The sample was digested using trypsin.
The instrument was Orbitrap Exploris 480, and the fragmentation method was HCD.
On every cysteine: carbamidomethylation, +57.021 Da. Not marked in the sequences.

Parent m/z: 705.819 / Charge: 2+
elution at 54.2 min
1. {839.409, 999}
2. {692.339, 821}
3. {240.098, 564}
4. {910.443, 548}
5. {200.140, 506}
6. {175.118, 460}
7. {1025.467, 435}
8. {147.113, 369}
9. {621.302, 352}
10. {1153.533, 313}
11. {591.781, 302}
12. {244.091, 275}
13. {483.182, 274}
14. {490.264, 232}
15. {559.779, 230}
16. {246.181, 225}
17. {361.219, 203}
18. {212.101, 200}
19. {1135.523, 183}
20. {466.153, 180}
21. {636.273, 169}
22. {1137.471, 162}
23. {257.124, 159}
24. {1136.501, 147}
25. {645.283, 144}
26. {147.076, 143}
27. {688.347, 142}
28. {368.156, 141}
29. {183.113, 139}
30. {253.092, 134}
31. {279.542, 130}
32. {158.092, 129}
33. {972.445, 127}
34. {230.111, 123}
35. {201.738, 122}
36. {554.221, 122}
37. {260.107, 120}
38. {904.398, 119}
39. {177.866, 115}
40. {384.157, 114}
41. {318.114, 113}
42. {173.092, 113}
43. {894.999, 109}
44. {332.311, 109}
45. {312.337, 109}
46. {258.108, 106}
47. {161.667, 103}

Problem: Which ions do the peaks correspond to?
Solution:
175.118	y1
361.219	y3
490.264	y4
621.302	y5
692.339	y6
839.409	y7
910.443	y8
1025.467	y9
1153.533	y10
258.108	b2
158.092	y1-NH3
1135.523	y10-H2O
1136.501	y10-NH3
240.098	b2-H2O
368.156	b3-H2O
483.182	b4-H2O
554.221	b5-H2O
230.111	a2
244.091	internal QD
257.124	internal QQ

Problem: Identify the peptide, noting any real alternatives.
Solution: EQQDAFAMESVR 99%